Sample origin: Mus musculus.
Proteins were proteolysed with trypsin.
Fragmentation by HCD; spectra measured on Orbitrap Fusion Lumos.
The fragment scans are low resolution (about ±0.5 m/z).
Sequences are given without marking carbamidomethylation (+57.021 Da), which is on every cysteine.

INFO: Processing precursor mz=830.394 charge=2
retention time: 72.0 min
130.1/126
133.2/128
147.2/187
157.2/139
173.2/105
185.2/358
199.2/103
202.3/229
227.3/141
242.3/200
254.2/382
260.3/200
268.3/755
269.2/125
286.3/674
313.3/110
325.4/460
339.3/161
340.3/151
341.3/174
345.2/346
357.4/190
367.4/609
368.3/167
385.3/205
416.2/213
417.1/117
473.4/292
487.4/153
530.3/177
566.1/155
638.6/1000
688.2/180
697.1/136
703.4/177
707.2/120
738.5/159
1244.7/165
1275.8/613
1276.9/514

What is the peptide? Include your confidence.
[Acetyl]-AACAGGPGSWSENILK
Assignment confidence: 99%

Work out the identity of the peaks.
y1 = 147.2 | y2 = 260.3 | y4 = 487.4 | y6 = 703.4 | y10++ = 566.1 | y12 = 1244.7 | y14++ = 738.5 | b2 = 185.2 | b3 = 345.2 | b4 = 416.2 | b5 = 473.4 | b6 = 530.3 | y1-NH3 = 130.1 | y2-H2O = 242.3 | a2 = 157.2